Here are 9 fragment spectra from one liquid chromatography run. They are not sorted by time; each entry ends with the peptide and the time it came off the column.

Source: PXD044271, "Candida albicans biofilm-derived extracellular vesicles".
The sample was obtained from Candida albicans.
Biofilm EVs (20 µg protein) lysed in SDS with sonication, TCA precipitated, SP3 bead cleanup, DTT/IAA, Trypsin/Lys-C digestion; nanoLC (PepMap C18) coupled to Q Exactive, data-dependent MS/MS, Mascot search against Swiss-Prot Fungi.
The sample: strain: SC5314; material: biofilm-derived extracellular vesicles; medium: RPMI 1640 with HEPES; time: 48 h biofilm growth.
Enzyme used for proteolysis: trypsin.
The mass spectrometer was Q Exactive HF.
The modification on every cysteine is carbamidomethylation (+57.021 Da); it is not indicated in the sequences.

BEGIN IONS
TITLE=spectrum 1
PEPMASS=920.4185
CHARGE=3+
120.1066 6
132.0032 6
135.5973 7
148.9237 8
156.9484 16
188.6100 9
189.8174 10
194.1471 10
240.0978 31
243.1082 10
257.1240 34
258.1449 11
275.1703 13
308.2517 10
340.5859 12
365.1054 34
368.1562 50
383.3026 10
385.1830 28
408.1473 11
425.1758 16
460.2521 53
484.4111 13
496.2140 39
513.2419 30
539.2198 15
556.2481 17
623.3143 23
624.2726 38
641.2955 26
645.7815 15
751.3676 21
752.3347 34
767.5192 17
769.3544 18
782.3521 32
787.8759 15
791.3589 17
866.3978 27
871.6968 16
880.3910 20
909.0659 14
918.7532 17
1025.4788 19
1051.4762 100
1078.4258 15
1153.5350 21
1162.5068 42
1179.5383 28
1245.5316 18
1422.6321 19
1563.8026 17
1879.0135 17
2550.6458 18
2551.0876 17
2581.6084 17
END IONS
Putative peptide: QQQQQQQQQNANQQGQDQYGQQK - 0.99
Fragment ions:
y2+ +QK 275.1703
y4+ +GQ 460.2521
y5+ +Y 623.3143
y6+ +Q 751.3676
y7+ +D 866.3978
y9+ +GQ 1051.4762
y10+ +Q 1179.5383
b2+ +QQ 257.1240
b3+ +Q 385.1830
b4+ +Q 513.2419
b5+ +Q 641.2955
b6+ +Q 769.3544
b8+ +QQ 1025.4788
b9+ +Q 1153.5350
y2-NH3+ 258.1449
y10-NH3+ 1162.5068
y11-NH3++ 645.7815
b2-NH3+ 240.0978
b3-NH3+ 368.1562
b4-NH3+ 496.2140
b5-NH3+ 624.2726
b6-NH3+ 752.3347
b7-NH3+ 880.3910
internal-QN 243.1082
Recorded at 26.4 min

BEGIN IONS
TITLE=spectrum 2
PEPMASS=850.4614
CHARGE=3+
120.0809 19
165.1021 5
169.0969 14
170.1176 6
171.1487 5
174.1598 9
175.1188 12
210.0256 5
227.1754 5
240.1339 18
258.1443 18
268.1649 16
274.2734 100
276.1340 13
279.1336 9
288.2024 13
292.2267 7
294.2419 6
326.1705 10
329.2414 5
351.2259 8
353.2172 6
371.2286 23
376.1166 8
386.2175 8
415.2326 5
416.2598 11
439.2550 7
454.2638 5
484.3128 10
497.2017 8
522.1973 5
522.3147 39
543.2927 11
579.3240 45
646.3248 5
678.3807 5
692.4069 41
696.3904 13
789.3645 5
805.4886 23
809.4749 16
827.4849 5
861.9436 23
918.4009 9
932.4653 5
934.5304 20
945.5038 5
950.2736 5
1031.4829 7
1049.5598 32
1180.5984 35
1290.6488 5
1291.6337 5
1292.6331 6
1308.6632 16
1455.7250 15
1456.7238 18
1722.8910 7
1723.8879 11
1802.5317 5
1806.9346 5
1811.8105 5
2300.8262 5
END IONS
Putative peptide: ASVLIETIPAVFQMDEIIYQLR - 0.99
Fragment ions:
y1+ +R 175.1188
y2+ +L 288.2024
y3+ +Q 416.2598
y4+ +Y 579.3240
y5+ +I 692.4069
y6+ +I 805.4886
y7+ +E 934.5304
y8+ +D 1049.5598
y9+ +M 1180.5984
y10+ +Q 1308.6632
y11+ +F 1455.7250
y14+ +PAV 1722.8910
y14++ 861.9436
b3+ +ASV 258.1443
b4+ +L 371.2286
b5+ +I 484.3128
b8+ +ETI 827.4849
y10-H2O+ 1290.6488
y10-NH3+ 1291.6337
y10-NH3++ 646.3248
b3-H2O+ 240.1339
b4-H2O+ 353.2172
b7-H2O+ 696.3904
b8-H2O+ 809.4749
internal-PA 169.0969
internal-LI 227.1754
internal-PAV 268.1649
internal-FQ 276.1340
internal-MDE 376.1166
internal-PAVF 415.2326
internal-FQMD 522.1973
internal-PAVFQ 543.2927
Imm-F 120.0809
y10-NH3+ isotope 1292.6331
y11+ isotope 1456.7238
y14+ isotope 1723.8879
Recorded at 95.1 min

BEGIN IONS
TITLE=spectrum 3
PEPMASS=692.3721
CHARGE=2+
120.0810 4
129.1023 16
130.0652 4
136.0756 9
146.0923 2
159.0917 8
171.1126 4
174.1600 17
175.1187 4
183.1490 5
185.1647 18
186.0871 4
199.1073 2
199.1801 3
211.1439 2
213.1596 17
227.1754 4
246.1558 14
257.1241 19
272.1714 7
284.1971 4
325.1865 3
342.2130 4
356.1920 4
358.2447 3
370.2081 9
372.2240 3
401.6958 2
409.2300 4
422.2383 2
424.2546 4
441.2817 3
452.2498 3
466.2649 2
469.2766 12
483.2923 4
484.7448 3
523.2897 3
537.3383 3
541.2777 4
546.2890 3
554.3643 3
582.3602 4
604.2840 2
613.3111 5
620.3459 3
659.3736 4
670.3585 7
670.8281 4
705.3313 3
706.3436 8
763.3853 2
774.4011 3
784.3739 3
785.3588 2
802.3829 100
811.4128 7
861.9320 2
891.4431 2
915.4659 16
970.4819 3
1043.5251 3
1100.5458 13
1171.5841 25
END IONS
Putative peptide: LVAGQIPTGWDAR - 0.99
Fragment ions:
y1+ +R 175.1187
y2+ +A 246.1558
y5+ +GWD 604.2840
y6+ +T 705.3313
y7+ +P 802.3829
y7++ 401.6958
y8+ +I 915.4659
y9+ +Q 1043.5251
y10+ +G 1100.5458
y11+ +A 1171.5841
b2+ +LV 213.1596
b3+ +A 284.1971
b5+ +GQ 469.2766
b6+ +I 582.3602
y7-H2O+ 784.3739
y7-NH3+ 785.3588
b5-NH3+ 452.2498
a2+ 185.1647
a5+ 441.2817
a6+ 554.3643
internal-VA 171.1126
internal-IP-CO 183.1490
internal-GQ 186.0871
internal-PT 199.1073
internal-IP 211.1439
internal-AGQ 257.1241
internal-VAGQ 356.1920
internal-AGQI 370.2081
Imm-W 159.0917
Recorded at 56.5 min

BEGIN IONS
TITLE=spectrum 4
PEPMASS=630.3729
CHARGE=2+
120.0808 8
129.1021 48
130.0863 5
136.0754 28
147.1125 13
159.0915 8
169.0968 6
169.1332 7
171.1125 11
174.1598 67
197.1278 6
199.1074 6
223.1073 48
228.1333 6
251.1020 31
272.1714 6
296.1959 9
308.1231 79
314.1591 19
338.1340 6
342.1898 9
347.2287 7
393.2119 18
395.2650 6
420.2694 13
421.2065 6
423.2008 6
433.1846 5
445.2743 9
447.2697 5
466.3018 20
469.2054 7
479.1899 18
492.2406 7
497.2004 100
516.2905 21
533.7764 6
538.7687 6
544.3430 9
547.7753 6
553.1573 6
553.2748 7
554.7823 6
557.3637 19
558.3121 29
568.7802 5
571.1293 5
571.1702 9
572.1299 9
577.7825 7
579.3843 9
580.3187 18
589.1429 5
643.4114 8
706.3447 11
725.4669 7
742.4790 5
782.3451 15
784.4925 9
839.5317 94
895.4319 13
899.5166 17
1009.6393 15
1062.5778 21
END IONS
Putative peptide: SYGLPVVVAINK - 0.99
Fragment ions:
y1+ +K 147.1125
y4+ +AIN 445.2743
y5+ +V 544.3430
y6+ +V 643.4114
y7+ +V 742.4790
y8+ +P 839.5317
y8++ 420.2694
y10+ +GL 1009.6393
b2+ +SY 251.1020
b3+ +G 308.1231
b4+ +L 421.2065
y1-H2O+ 129.1021
y1-NH3+ 130.0863
a2+ 223.1073
a4+ 393.2119
internal-PVV 296.1959
internal-PVVV 395.2650
internal-PVVVA 466.3018
internal-PVVVAI 579.3843
Imm-Y 136.0754
Apparently also in the isolation window: TPYDNLPISLK/2 at m/z 630.85, with b2+ 199.1074, y3+ 347.2287, y5+ 557.3637, y7+ 784.4925, y8+ 899.5166, y9+ 1062.5778
Recorded at 62.1 min

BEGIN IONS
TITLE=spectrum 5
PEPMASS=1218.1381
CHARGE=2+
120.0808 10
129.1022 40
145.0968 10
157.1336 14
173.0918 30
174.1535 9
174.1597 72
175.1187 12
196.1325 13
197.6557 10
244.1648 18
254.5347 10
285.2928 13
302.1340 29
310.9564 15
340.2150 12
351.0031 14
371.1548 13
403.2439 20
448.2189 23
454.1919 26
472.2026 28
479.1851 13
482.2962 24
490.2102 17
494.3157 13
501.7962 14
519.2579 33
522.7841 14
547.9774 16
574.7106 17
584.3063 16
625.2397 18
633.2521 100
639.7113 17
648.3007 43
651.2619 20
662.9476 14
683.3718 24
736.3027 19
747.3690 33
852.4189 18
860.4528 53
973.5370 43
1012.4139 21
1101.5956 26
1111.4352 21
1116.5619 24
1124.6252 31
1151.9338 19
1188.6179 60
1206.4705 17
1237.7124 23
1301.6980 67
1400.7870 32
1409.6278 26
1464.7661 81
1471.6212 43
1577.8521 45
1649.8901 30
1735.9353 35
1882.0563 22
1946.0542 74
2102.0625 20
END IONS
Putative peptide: TAESTPLSALYLSQLLVEAGM[+15.9949]PK - 0.99
Fragment ions:
y2+ +PK 244.1648
y4+ +GM[+15.9949] 448.2189
y5+ +A 519.2579
y6+ +E 648.3007
y7+ +V 747.3690
y8+ +L 860.4528
y9+ +L 973.5370
y10+ +Q 1101.5956
y11+ +S 1188.6179
y12+ +L 1301.6980
y13+ +Y 1464.7661
y14+ +L 1577.8521
y16+ +SA 1735.9353
y18+ +PL 1946.0542
b2+ +TA 173.0918
b3+ +E 302.1340
b5+ +ST 490.2102
y1-H2O+ 129.1022
y6-CH4SO+ 584.3063
y7-CH4SO+ 683.3718
y11-CH4SO+ 1124.6252
y12-CH4SO+ 1237.7124
y18-CH4SO+ 1882.0563
b4-H2O+ 371.1548
b5-H2O+ 472.2026
b11-H2O+ 1116.5619
a2+ 145.0968
internal-PLSAL 482.2962
Recorded at 85.7 min

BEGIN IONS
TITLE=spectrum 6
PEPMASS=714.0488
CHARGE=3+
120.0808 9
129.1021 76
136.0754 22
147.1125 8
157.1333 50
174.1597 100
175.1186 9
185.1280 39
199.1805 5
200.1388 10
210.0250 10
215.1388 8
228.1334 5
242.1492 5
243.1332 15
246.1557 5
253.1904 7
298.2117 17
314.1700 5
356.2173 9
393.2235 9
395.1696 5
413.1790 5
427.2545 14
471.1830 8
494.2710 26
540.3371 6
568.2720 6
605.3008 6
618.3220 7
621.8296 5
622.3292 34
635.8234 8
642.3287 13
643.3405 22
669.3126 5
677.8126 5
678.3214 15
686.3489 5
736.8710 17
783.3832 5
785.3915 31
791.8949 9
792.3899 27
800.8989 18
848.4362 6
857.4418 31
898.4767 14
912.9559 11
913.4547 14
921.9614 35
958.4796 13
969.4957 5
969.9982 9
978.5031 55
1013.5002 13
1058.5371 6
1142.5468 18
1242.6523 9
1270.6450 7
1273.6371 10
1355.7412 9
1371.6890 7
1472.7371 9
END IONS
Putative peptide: ALLELQTTKEDLYQTFAR - 0.99
Fragment ions:
y1+ +R 175.1186
y2+ +A 246.1557
y3+ +F 393.2235
y4+ +T 494.2710
y5+ +Q 622.3292
y6+ +Y 785.3915
y7+ +L 898.4767
y8+ +D 1013.5002
y9+ +E 1142.5468
y10+ +K 1270.6450
y10++ 635.8234
y11+ +T 1371.6890
y11++ 686.3489
y12+ +T 1472.7371
y12++ 736.8710
y13++ +Q 800.8989
y14++ +L 857.4418
y15++ +E 921.9614
y16++ +L 978.5031
b2+ +AL 185.1280
b3+ +L 298.2117
b4+ +E 427.2545
b5+ +L 540.3371
b11+ 1242.6523
b11++ 621.8296
b12+ +L 1355.7412
y5-NH3+ 605.3008
y13-H2O++ 791.8949
y13-NH3++ 792.3899
y14-H2O++ 848.4362
y15-H2O++ 912.9559
y15-NH3++ 913.4547
y16-H2O++ 969.4957
y16-NH3++ 969.9982
a2+ 157.1333
internal-LE-CO 215.1388
internal-LQ 242.1492
internal-LE 243.1332
internal-LLE 356.2173
Imm-F 120.0808
Imm-Y 136.0754
Recorded at 63.5 min

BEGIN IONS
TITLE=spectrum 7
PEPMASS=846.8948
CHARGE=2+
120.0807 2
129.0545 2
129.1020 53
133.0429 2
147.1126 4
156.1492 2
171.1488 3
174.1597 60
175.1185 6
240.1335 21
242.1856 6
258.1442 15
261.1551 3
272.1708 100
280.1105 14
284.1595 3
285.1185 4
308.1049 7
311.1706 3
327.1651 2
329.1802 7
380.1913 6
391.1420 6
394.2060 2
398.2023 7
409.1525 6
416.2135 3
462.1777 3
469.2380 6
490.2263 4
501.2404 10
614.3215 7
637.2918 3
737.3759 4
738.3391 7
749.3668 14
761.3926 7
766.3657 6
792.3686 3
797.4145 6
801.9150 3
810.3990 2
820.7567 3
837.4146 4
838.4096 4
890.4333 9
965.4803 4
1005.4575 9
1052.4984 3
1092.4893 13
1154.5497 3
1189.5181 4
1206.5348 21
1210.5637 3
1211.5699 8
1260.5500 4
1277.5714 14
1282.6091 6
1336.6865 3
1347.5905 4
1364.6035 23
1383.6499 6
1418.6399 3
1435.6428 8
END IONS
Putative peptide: GSIASANSDEFINDPR - 0.99
Fragment ions:
y1+ +R 175.1185
y2+ +P 272.1708
y4+ +ND 501.2404
y5+ +I 614.3215
y6+ +F 761.3926
y7+ +E 890.4333
y8+ +D 1005.4575
y9+ +S 1092.4893
y10+ +N 1206.5348
y11+ +A 1277.5714
y12+ +S 1364.6035
y13+ +A 1435.6428
b3+ +GSI 258.1442
b4+ +A 329.1802
b5+ +S 416.2135
y10-NH3+ 1189.5181
y11-NH3+ 1260.5500
b3-H2O+ 240.1335
b4-H2O+ 311.1706
b5-H2O+ 398.2023
b6-H2O+ 469.2380
Imm-F 120.0807
Apparently also in the isolation window: CFTAGTNTVTFNDGGK/2 at m/z 845.38, with y1+ 147.1126, y3+ 261.1551, b2+ 308.1049, b3+ 409.1525, y5+ 490.2263, y6+ 637.2918, y7+ 738.3391, y10+ 1052.4984, y12+ 1210.5637
Recorded at 48.3 min

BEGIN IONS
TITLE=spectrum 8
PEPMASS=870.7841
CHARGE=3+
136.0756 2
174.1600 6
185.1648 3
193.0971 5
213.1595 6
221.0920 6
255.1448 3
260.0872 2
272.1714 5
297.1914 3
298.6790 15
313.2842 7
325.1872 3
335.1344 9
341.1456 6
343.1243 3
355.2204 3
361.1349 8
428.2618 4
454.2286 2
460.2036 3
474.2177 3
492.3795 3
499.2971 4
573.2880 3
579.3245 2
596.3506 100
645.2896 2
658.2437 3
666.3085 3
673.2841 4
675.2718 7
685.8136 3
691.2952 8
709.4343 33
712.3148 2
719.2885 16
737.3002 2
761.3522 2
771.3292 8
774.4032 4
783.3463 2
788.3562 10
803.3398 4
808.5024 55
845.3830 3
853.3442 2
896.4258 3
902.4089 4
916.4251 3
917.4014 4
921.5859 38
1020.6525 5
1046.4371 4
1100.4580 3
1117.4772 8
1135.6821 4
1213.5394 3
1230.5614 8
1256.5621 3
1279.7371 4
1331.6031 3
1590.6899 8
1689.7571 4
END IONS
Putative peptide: GYNPDQIEEALTGSDVIVIPAGVPR - 0.99
Fragment ions:
y2+ +PR 272.1714
y4+ +GV 428.2618
y5+ +A 499.2971
y6+ +P 596.3506
y6++ 298.6790
y7+ +I 709.4343
y7++ 355.2204
y8+ +V 808.5024
y9+ +I 921.5859
y10+ +V 1020.6525
y11+ +D 1135.6821
y13+ +GS 1279.7371
b2+ +GY 221.0920
b3+ +N 335.1344
b6+ +PDQ 675.2718
b7+ +I 788.3562
b8+ +E 917.4014
b9+ +E 1046.4371
b10+ +A 1117.4772
b11+ +L 1230.5614
b12+ +T 1331.6031
b15+ +GSD 1590.6899
b16+ +V 1689.7571
y2-NH3+ 255.1448
y6-NH3+ 579.3245
b6-NH3+ 658.2437
b7-NH3+ 771.3292
b10-NH3+ 1100.4580
b11-NH3+ 1213.5394
a2+ 193.0971
internal-VI-CO 185.1648
internal-VI 213.1595
internal-GSD 260.0872
internal-PAGV 325.1872
internal-PDQ 341.1456
internal-TGSD 361.1349
internal-PDQI 454.2286
internal-PDQIEE 712.3148
Imm-Y 136.0756
Recorded at 81.3 min

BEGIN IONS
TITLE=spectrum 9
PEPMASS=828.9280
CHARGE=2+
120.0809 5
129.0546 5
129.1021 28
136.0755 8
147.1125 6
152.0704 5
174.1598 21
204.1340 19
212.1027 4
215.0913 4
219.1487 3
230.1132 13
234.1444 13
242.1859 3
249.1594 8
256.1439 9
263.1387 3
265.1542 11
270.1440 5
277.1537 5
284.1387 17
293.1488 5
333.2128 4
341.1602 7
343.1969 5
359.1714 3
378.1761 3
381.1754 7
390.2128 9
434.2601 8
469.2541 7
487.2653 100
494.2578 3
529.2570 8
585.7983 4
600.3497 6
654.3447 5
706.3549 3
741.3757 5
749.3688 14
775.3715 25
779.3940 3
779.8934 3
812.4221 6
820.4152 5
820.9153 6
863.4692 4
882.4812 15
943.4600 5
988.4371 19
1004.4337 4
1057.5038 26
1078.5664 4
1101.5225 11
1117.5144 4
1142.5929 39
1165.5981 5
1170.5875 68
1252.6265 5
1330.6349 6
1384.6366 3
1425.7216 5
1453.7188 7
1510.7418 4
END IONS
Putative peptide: VFQERDPANIPWGK - 0.99
Fragment ions:
y1+ +K 147.1125
y2+ +G 204.1340
y3+ +W 390.2128
y4+ +P 487.2653
y5+ +I 600.3497
y8+ +PAN 882.4812
y13++ 779.3940
b6+ 775.3715
b8+ +PA 943.4600
b9+ +N 1057.5038
b9++ 529.2570
b10+ +I 1170.5875
b10++ 585.7983
b12+ +PW 1453.7188
b13+ +G 1510.7418
y1-H2O+ 129.1021
y4-H2O+ 469.2541
a2+ 219.1487
a10+ 1142.5929
a12+ 1425.7216
parent-NH3++ 820.4152
internal-PW-CO 256.1439
internal-PW 284.1387
internal-PWG 341.1602
Imm-F 120.0809
y13++ isotope 779.8934
parent-NH3++ isotope 820.9153
Recorded at 48.8 min